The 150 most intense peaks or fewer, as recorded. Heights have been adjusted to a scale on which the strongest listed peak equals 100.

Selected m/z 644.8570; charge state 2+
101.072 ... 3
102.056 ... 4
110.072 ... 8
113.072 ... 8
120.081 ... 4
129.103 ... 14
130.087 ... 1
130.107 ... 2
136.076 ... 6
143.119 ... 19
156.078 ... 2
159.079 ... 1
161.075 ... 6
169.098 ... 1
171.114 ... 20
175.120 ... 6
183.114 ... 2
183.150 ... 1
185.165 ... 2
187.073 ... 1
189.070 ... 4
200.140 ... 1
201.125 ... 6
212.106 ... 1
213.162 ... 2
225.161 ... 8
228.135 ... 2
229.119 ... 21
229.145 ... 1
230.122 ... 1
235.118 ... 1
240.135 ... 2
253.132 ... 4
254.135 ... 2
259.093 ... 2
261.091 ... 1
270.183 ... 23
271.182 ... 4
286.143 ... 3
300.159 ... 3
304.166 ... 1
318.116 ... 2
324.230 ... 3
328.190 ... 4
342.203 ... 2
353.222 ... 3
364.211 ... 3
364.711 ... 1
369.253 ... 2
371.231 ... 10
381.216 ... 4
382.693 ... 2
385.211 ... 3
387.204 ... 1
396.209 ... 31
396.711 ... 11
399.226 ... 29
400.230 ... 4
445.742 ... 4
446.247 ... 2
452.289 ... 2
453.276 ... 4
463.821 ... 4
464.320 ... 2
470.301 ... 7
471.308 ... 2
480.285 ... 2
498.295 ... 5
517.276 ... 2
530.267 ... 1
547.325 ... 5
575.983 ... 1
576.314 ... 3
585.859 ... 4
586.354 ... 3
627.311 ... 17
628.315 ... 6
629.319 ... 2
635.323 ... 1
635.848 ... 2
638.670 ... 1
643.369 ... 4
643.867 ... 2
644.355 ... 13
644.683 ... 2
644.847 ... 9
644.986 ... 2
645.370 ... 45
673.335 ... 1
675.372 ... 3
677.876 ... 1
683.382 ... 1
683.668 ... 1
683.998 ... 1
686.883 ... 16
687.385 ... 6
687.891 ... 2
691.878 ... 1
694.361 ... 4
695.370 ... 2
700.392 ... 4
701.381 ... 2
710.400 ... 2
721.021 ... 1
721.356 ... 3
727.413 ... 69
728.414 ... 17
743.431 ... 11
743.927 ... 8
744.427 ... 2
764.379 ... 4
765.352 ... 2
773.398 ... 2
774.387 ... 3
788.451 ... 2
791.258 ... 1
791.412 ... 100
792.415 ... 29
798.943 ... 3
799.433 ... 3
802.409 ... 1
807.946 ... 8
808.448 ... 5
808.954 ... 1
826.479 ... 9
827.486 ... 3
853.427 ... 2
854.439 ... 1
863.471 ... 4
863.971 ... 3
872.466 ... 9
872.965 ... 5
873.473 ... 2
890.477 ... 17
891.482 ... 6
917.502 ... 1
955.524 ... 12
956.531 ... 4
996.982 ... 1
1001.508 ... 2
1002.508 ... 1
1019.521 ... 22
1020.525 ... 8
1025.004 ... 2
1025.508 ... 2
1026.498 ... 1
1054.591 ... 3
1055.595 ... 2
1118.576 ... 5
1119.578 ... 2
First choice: GLVEVPM(+15.99)GTTLR (very strong)
PTMs: oxidation on M7; Elemental formula: C55H97N15O18S; Calculated mass: 1287.6857 Da; Mass error: +10.7 ppm; Matched intensity: 60%; Bonds covered: 8 of 11; Peptide ends: one end was not made by the enzyme; Order taken from the database: G1-L2, G8-T10
Peak identities: y7 at 791.41, y7-CH4SO at 727.41, y7^2+ at 396.21, y7 M+1 at 792.42, b4 at 399.23, b3 at 270.18, y9 at 1019.52, internal VE at 229.12, b2 at 171.11, a2 at 143.12, y7-CH4SO M+1 at 728.41, y8 at 890.48, y9-CH4SO at 955.52, y7^2+ M+1 at 396.71, a4 at 371.23, y8-CH4SO at 826.48, y8-H2O at 872.47, y9 M+1 at 1020.53, a5 at 470.30, y1 at 175.12, internal VE-CO at 201.13, y8 M+1 at 891.48, y5 at 547.33, b5 at 498.30, y8^2+ at 445.74, b4 M+1 at 400.23, b4-H2O at 381.22, y9-CH4SO M+1 at 956.53, E immonium at 102.06, y2-NH3 at 271.18, y6 at 694.36, internal VEV at 328.19, y10-CH4SO at 1054.59, y8-CH4SO M+1 at 827.49, y7-NH3 at 774.39, y7-CH4SO^2+ at 364.21, y8^2+ M+1 at 446.25, y7-H2O at 773.40, a5 M+1 at 471.31, internal LV-CO at 185.17, b10 at 1001.51, internal LV at 213.16, y10-CH4SO M+1 at 1055.60, y8-H2O M+1 at 873.47, internal LVE at 342.20, b5-H2O at 480.29, y6 M+1 at 695.37, precursor-H2O^2+ at 635.85, internal VE M+1 at 230.12, y7-CH4SO^2+ M+1 at 364.71, y7-H2O^2+ at 387.20, internal GT at 159.08, b10 M+1 at 1002.51

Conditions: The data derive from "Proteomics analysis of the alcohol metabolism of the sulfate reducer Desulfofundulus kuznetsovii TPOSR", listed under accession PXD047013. This one is from Desulfofundulus sp. TPOSR. Sample conditions: strain: TPOSR (DSM 110707); genome: GCF_011393055.1; material: cells; treatment: methanol (20 mM) as electron donor; time: mid-exponential phase. Protein digestion was performed with trypsin. Instrument: Orbitrap Exploris 480, HCD.